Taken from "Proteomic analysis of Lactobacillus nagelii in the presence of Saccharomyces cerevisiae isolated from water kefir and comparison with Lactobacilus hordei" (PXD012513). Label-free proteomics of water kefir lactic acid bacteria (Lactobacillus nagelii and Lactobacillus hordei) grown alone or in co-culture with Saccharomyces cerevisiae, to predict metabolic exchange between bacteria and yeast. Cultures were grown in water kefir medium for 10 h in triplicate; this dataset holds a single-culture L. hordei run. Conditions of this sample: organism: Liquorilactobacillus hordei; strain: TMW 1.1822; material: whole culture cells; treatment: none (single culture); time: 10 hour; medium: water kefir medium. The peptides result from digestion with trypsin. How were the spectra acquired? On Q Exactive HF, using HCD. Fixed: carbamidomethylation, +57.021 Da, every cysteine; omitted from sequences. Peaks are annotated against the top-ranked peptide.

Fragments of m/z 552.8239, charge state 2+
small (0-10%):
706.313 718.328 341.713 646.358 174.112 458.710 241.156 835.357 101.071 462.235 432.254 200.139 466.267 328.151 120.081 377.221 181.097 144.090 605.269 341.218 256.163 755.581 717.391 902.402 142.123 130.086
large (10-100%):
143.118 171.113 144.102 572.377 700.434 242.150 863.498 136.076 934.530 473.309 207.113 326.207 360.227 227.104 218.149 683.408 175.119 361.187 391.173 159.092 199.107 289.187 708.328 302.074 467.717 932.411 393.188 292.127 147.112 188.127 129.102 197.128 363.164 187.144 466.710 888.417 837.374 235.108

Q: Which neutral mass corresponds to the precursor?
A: Using (m/z − 1.00728) × 2, the mass is 1103.633 Da.

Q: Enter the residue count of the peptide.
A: The peptide is 11 residues long.

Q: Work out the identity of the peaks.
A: 147.112 y1 +K, 218.149 y2 +A, 289.187 y3 +A, 360.227 y4 +A, 473.309 y5 +I, 572.377 y6 +V, 700.434 y7 +Q, 863.498 y8 +Y, 432.254 y8²⁺, 934.530 y9 +A, 171.113 b2 +GL, 242.150 b3 +A, 129.102 y1-H2O, 130.086 y1-NH3, 200.139 y2-H2O, 683.408 y7-NH3, 143.118 a2, 207.113 int. AY-CO, 235.108 int. AY, 256.163 int. IAA, 292.127 int. YQ, 341.218 int. QVI, 363.164 int. AYQ, 462.235 int. AYQV, 101.071 immonium Q, 136.076 immonium Y

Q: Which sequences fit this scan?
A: GLAYQVIAAAK
Match confidence: 99%

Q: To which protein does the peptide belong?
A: Fatty acid-binding protein DegV (BSQ49_00415, A0A3S6QRF8, Liquorilactobacillus hordei), residues 122 to 132.